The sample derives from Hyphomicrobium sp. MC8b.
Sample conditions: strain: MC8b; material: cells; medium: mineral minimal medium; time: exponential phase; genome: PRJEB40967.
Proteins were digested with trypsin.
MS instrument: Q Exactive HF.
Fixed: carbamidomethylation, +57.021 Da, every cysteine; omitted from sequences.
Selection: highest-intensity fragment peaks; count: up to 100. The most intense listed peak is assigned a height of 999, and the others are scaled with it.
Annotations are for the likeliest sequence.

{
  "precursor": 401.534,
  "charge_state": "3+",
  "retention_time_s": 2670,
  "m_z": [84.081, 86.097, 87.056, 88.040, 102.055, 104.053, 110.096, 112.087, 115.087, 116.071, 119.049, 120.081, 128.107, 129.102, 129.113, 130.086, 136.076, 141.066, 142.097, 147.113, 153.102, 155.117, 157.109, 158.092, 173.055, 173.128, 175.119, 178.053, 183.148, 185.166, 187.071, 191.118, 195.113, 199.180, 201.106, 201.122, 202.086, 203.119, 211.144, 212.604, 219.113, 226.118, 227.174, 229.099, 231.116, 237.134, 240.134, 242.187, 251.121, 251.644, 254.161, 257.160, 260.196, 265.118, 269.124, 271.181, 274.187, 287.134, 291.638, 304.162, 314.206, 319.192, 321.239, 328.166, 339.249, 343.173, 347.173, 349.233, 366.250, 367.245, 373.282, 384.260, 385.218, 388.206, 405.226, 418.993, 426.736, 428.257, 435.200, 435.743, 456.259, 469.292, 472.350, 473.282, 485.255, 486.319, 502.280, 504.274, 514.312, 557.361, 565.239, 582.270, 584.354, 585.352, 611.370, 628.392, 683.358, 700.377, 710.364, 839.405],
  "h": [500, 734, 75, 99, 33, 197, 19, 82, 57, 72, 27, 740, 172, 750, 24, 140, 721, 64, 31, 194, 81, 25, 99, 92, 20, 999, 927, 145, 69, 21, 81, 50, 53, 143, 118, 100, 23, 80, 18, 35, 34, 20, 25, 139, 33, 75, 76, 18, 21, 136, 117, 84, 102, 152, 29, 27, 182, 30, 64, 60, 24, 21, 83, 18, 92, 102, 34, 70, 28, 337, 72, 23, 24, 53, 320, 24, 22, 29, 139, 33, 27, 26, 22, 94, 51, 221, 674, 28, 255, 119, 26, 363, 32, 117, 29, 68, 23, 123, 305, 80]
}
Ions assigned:
  175.12 y1+ +R
  304.16 y2+ +E
  435.20 y3+ +M
  582.27 y4+ +F
  291.64 y4++
  710.36 y5+ +K
  839.41 y6+ +E
  201.12 b2+ +SI
  157.11 y1-H2O+
  158.09 y1-NH3+
  287.13 y2-NH3+
  565.24 y4-NH3+
  347.17 y5-NH3++
  173.13 a2+
  84.08 K-NH3 immonium
  86.10 L/I immonium
  102.06 E immonium
  104.05 M immonium
  112.09 R-NH3 immonium
  120.08 F immonium
  129.11 R immonium
  136.08 Y immonium
Sequences that fit:
#1 SIYEKFMER: 99%
PTMs: none
Formula: C54H83N13O16S
Share of listed intensity explained: 47%
Bond coverage: 7 of 8
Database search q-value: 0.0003